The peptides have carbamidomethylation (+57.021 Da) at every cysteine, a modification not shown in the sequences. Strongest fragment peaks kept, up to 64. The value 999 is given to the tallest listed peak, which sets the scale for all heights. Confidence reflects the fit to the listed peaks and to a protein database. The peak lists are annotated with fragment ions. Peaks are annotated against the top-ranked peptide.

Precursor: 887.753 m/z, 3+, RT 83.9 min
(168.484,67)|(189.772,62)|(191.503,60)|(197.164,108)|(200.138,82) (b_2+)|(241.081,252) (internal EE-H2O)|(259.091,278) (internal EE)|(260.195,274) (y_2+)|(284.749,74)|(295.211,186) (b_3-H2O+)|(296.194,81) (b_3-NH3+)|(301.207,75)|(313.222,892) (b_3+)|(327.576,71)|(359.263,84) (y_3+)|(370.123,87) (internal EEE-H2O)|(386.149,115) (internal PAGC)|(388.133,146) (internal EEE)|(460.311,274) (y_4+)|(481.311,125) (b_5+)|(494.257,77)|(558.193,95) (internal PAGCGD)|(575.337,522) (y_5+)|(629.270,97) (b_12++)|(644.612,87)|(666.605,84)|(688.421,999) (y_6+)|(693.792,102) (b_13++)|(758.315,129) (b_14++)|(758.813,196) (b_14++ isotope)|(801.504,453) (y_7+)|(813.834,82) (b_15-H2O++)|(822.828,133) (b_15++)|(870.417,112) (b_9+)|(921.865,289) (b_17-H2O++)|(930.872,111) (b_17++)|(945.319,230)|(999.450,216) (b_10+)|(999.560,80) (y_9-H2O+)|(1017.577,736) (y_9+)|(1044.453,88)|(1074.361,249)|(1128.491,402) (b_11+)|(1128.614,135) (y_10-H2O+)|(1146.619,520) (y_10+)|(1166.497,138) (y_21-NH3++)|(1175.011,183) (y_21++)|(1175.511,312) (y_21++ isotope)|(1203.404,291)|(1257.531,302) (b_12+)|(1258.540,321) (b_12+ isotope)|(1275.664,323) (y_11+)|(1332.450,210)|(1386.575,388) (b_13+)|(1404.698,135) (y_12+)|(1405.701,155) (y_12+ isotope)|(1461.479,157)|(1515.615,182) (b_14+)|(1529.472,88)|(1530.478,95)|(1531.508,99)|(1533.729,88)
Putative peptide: KAIPAGCGDEEEEEEESILDTVLK, 99%
Mods: only the fixed ones
Explained intensity: 82%
From protein: Complexin-2 (CPLX2, Q6PUV4)
Position in protein: 99-122

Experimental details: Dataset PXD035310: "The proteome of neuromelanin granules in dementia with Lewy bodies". Sample from Homo sapiens. The proteins underwent trypsin digestion. The measurements used Orbitrap Fusion Lumos as the mass spectrometer and HCD for fragmentation.